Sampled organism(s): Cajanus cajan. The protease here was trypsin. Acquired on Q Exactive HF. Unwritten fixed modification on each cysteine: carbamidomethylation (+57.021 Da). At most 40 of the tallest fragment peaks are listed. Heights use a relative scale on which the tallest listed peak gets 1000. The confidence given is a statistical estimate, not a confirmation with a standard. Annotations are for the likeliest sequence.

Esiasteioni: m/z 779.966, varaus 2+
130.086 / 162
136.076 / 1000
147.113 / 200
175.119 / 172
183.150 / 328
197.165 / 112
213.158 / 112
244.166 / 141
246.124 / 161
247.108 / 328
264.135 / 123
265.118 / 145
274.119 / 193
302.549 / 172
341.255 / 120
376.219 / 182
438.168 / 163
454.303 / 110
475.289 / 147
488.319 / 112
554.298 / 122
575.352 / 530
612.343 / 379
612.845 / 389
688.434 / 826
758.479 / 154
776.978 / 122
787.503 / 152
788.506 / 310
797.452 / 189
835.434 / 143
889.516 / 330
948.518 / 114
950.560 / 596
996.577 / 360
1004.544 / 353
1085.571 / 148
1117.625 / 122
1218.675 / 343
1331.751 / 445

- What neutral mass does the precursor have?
  The m/z less the proton mass (1.00728), all multiplied by 2, is 1557.917 Da.

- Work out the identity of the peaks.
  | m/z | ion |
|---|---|
| 147.113 | y1 +K |
| 376.219 | y4 +AGT |
| 475.289 | y5 +V |
| 758.479 | y8 +GLL |
| 889.516 | y9 +M |
| 1004.544 | y10 +D |
| 1117.625 | y11 +L |
| 1218.675 | y12 +T |
| 1331.751 | y13 +I |
| 341.255 | b3 +KVI |
| 130.086 | y1-NH3 |

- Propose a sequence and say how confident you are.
  KVITLDMGLLVAGTK, confident

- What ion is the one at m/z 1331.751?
  mz=1331.751; ion=y13; description=the last 13 residues (ITLDMGLLVAGTK), charge 1+